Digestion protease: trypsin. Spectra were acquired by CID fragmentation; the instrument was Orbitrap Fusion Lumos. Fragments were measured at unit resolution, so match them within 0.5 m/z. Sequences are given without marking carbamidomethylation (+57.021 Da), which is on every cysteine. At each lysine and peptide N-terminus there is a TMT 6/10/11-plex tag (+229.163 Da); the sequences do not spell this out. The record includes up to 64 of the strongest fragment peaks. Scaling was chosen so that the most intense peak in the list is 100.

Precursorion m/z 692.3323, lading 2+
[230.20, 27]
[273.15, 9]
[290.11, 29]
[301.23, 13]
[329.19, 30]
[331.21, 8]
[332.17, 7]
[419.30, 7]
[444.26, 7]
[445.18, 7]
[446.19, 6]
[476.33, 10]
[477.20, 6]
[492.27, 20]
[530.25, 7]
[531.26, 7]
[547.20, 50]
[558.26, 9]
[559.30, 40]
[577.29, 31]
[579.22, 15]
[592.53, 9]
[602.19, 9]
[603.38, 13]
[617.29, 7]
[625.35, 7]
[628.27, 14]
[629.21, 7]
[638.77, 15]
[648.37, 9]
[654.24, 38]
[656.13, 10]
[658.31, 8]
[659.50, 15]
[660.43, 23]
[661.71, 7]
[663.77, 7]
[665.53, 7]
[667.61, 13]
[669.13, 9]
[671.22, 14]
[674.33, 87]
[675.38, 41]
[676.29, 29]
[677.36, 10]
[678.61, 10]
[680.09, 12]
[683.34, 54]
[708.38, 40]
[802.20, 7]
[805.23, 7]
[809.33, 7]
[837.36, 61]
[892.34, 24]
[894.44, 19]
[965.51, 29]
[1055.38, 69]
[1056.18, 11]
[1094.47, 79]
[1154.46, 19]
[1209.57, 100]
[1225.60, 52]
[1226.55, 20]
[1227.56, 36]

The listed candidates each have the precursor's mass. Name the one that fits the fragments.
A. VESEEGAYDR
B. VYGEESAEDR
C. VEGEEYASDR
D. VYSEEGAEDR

The answer is VYSEEGAEDR, option D. Matched b and y ions by option: 6 for A, 13 for B, 5 for C and 17 for D.

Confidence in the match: very strong
Annotated peaks:
- y2, 290.11
- y3, 419.30
- y5, 547.20
- y6, 676.29
- y7, 805.23
- y8, 892.34
- y9, 1055.38
- b1, 329.19
- b2, 492.27
- b3, 579.22
- b4, 708.38
- b5, 837.36
- b6, 894.44
- b7, 965.51
- b8, 1094.47
- b9, 1209.57
- y2-NH3, 273.15
- y5-NH3, 530.25
- y6-H2O, 658.31
- a1, 301.23
- a5, 809.33
- precursor-H2O²⁺, 683.34
- y6 isotope, 677.36
- y9 isotope, 1056.18